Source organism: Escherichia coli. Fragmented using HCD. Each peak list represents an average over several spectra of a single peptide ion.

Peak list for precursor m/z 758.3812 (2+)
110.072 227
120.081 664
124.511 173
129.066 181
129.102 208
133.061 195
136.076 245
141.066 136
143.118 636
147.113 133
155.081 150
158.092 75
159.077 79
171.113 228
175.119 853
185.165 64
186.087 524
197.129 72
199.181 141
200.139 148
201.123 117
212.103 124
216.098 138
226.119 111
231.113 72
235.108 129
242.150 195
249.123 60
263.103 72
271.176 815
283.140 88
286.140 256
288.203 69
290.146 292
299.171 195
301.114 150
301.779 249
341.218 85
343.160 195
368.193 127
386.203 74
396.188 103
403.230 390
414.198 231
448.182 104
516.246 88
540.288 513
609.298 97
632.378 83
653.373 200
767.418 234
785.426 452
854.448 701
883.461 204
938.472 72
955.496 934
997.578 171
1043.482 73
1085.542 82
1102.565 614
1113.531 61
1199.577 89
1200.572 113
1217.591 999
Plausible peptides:
#1 AGGIDFTSNLHLDR (99%)
Chemical formula: C65H102N20O22
Fragment matches:
110.072 227 Imm-H
120.081 664 Imm-F
124.511 173 unknown
129.066 181 b2
129.102 208 unknown
133.061 195 unknown
136.076 245 unknown
141.066 136 unknown
143.118 636 int GI-28
147.113 133 unknown
155.081 150 unknown
158.092 75 a3
159.077 79 unknown
171.113 228 int GI
175.119 853 y1
185.165 64 unknown
186.087 524 b3
197.129 72 unknown
199.181 141 unknown
200.139 148 unknown
201.123 117 unknown
212.103 124 unknown
216.098 138 unknown
226.119 111 unknown
231.113 72 int FT-18
235.108 129 int DF-28
242.150 195 unknown
249.123 60 int FT
263.103 72 int DF
271.176 815 a4
283.140 88 unknown
286.140 256 int GID
288.203 69 unknown
290.146 292 y2
299.171 195 b4
301.114 150 unknown
301.779 249 unknown
341.218 85 unknown
343.160 195 int GGID
368.193 127 unknown
386.203 74 y3-17
396.188 103 b5-18
403.230 390 y3
414.198 231 b5
448.182 104 unknown
516.246 88 unknown
540.288 513 y4
609.298 97 y10^2+
632.378 83 unknown
653.373 200 y5
767.418 234 y6
785.426 452 unknown
854.448 701 y7
883.461 204 unknown
938.472 72 y8-17
955.496 934 y8
997.578 171 unknown
1043.482 73 unknown
1085.542 82 y9-17
1102.565 614 y9
1113.531 61 b11
1199.577 89 y10-18
1200.572 113 y10-17
1217.591 999 y10